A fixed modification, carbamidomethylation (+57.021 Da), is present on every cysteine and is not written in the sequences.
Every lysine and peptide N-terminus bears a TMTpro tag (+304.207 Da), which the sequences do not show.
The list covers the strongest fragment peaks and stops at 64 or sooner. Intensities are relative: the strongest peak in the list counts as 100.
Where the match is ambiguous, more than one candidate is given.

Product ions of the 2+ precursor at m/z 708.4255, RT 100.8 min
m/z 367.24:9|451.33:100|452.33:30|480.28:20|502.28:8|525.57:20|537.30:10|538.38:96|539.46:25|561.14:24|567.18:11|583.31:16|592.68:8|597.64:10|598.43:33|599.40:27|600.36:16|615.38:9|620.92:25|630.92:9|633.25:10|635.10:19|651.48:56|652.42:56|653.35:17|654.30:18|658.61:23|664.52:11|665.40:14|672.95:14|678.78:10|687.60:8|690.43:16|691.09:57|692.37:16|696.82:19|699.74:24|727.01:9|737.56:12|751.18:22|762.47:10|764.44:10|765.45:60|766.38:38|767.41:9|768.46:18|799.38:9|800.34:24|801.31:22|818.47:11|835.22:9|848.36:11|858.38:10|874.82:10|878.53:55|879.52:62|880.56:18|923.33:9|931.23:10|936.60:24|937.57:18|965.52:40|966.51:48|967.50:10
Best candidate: TMDITVK, 35% / M[Oxidation]EALISK, 25% / something else, 40%
Annotation (best match):
y(1) 451.33
y(1) 13C 452.33
b(2) 537.30
y(3) 651.48
y(4) 764.44
b(4) 765.45
b(4) 13C 766.38
y(5) 879.52
y(5) 13C 880.56
b(6) 965.52

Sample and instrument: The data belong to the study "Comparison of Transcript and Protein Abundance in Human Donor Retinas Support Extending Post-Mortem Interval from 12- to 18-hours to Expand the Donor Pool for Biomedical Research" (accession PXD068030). organism=Homo sapiens. Recorded for this sample: material: retina (macular punch inferior to fovea); mixed in multiplex: post-mortem interval 12 h and 18 h, 7 donors; fraction: high pH fraction 28% acetonitrile. Digestion was done with trypsin. Spectra were recorded on Orbitrap Eclipse using CID fragmentation. MS2 resolution: low (0.5 m/z tolerance).